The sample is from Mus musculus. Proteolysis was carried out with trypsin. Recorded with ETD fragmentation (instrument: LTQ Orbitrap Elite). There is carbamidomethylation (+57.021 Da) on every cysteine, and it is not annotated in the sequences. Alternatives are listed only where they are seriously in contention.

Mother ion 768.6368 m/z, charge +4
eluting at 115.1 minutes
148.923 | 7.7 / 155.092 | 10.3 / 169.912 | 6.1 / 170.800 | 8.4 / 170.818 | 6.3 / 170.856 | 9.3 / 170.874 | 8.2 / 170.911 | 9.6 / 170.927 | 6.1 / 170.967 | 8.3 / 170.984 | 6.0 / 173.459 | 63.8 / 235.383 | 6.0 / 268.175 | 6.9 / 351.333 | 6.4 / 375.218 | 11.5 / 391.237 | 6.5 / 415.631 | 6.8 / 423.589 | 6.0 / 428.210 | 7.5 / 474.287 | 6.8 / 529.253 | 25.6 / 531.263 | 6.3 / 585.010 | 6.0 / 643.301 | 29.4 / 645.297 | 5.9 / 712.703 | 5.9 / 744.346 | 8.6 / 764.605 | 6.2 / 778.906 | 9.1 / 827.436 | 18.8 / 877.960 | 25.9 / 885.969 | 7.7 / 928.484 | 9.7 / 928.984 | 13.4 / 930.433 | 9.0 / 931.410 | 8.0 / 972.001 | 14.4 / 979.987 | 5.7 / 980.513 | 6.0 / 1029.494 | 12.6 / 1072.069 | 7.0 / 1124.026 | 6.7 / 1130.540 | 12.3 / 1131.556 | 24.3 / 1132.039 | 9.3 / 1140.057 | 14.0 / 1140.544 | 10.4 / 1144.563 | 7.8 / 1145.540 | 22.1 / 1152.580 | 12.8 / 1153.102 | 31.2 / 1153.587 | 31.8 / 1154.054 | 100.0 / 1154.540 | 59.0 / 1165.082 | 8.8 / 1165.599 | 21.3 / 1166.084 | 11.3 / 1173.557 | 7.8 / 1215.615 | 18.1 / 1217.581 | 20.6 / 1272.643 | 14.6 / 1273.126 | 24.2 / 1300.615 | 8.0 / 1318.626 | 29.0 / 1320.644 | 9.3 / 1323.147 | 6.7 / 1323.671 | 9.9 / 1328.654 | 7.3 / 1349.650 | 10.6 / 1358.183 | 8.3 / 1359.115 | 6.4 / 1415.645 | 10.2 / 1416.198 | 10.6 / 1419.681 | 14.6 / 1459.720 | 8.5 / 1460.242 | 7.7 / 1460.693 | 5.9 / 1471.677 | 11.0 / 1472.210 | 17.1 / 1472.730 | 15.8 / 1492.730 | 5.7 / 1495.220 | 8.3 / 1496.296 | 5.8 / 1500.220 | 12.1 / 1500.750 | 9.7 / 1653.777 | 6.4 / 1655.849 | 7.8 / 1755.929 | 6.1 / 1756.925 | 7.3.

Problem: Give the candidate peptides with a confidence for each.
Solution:
1) HLCTNTWVTSTTIPIDTEEERPVMLK (prob. 99%)

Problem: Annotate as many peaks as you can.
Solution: 391.237 = y3, 375.218 = z3, 474.287 = z4, 1215.615 = z10, 827.436 = z14^2, 877.960 = z15^2, 928.484 = z16^2, 972.001 = z17^2, 1072.069 = z19^2, 1165.082 = z20^2, 1272.643 = z22^2, 1323.147 = z23^2, 1459.720 = z25^2, 155.092 = c1, 268.175 = c2, 428.210 = c3, 529.253 = c4, 643.301 = c5, 744.346 = c6, 930.433 = c7, 1029.494 = c8, 1130.540 = c9, 1217.581 = c10, 1318.626 = c11, 1419.681 = c12, 979.987 = c17^2, 1173.557 = c20^2, 1349.650 = c23^2, 1755.929 = z15+H, 928.984 = z16^2 M+1, 1756.925 = z15+H M+1

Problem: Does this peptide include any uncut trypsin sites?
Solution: There are none.

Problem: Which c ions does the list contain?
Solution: c1, c2, c3, c4, c5, c6, c7, c8, c9, c10, c11, c12, c17, c20 and c23.